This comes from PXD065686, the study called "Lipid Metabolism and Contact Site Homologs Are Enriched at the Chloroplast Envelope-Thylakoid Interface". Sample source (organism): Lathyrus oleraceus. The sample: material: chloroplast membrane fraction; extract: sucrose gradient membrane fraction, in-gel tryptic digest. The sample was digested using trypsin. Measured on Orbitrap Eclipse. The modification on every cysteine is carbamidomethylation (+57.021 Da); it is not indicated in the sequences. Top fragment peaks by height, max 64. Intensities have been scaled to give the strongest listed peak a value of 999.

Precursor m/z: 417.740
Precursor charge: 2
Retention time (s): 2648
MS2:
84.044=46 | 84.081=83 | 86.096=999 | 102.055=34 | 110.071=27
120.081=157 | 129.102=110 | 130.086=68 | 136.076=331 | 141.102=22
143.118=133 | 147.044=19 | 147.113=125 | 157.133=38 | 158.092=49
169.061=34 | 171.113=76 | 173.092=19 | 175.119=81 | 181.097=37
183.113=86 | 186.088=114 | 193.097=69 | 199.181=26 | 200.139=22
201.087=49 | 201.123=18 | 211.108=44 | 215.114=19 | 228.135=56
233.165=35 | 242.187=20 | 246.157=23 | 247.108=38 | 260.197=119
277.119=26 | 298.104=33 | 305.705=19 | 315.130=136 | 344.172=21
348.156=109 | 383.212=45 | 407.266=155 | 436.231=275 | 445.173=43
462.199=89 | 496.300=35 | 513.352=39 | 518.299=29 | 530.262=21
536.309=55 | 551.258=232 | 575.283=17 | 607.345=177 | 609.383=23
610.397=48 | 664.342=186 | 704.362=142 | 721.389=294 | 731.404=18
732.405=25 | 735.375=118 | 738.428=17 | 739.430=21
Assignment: INAEFLK
Certainty: high, 99%
Modifications: none
Explained intensity: 59%
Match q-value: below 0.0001
Precursor neutral mass: 833.465 Da
Ions assigned:
ion	m/z
imm. E-H2O	84.044
imm. K-NH3	84.081
imm. L/I	86.096
imm. E	102.055
imm. F	120.081
y1-H2O+	129.102
y1-NH3+	130.086
y1+	147.113
int. NA-CO	158.092
int. AE-CO	173.092
int. NA	186.088
a2+	200.139
int. AE	201.087
b2-NH3+	211.108
b2+	228.135
y2-H2O+	242.187
y2+	260.197
int. EF	277.119
int. NAE	315.130
int. AEF	348.156
y3+	407.266
int. NAEF	462.199
y4-H2O+	518.299
y4+	536.309
b5+	575.283
y5+	607.345
y6-NH3+	704.362
y6+	721.389